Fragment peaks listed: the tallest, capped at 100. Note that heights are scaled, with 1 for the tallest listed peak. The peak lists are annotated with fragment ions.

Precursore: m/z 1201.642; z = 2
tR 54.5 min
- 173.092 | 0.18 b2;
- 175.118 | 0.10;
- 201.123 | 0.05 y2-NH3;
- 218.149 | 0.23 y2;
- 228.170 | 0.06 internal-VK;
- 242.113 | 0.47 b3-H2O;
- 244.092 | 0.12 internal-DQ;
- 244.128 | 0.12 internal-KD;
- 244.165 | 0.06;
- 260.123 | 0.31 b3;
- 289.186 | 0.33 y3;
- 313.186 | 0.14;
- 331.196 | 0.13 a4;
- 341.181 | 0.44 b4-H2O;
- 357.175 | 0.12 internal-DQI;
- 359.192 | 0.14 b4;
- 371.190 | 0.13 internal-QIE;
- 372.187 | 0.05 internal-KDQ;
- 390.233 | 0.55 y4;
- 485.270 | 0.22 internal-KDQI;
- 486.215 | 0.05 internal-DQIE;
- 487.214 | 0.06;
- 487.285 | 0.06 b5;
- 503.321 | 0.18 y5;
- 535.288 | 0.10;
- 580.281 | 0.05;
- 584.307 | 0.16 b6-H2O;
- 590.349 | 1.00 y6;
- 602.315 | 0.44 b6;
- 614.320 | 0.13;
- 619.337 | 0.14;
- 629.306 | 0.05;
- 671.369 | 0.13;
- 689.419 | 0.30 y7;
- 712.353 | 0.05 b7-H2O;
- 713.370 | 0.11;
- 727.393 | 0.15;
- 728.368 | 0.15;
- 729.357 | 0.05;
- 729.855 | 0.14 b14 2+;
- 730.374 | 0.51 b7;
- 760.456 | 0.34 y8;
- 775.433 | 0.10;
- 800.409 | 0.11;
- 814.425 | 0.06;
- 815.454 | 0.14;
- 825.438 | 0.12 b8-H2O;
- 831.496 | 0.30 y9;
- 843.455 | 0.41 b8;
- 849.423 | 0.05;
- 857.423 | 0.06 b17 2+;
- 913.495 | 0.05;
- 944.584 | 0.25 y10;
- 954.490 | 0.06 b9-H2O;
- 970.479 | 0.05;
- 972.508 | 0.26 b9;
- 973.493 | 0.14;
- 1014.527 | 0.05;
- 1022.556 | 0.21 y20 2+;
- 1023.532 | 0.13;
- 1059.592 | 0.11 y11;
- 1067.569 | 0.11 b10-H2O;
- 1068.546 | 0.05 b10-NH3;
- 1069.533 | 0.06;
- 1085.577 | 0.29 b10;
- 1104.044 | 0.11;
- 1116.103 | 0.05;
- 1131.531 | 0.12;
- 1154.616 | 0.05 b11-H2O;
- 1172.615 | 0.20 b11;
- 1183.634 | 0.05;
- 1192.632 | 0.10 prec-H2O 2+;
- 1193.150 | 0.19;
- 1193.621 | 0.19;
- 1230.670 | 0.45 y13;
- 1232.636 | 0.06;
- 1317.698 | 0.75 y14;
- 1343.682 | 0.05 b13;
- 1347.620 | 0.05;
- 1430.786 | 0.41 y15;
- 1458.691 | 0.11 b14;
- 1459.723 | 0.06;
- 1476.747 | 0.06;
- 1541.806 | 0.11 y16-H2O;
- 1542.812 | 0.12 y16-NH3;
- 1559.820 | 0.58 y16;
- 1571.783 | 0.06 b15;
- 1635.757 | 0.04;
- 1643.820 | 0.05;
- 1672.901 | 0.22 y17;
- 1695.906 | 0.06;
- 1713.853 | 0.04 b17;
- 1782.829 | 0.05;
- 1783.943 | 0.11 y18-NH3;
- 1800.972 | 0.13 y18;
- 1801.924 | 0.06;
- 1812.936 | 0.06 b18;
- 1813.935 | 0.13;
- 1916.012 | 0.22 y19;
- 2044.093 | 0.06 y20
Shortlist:
1. TASVKDQIELSGNDIAAVSLTAAK (very strong, 99%)
PTMs: none
Molecular formula: C102H176N28O38
Calculated monoisotopic mass: 2401.2700 Da
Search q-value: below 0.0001
Protein: Large ribosomal subunit protein uL6 alpha-beta domain-containing protein (PHATRDRAFT_19025, B7FUB2)
Protein positions: 150-173

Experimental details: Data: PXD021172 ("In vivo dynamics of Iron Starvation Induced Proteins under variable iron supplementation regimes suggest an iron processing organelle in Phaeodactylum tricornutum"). This one is from Phaeodactylum tricornutum. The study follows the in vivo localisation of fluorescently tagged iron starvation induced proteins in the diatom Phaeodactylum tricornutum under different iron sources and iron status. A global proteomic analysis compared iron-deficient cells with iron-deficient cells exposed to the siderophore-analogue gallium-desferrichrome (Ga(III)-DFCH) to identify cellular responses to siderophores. The sample: material: cells. Protein digestion was performed with trypsin. Tandem mass spectra were obtained on Q Exactive Plus.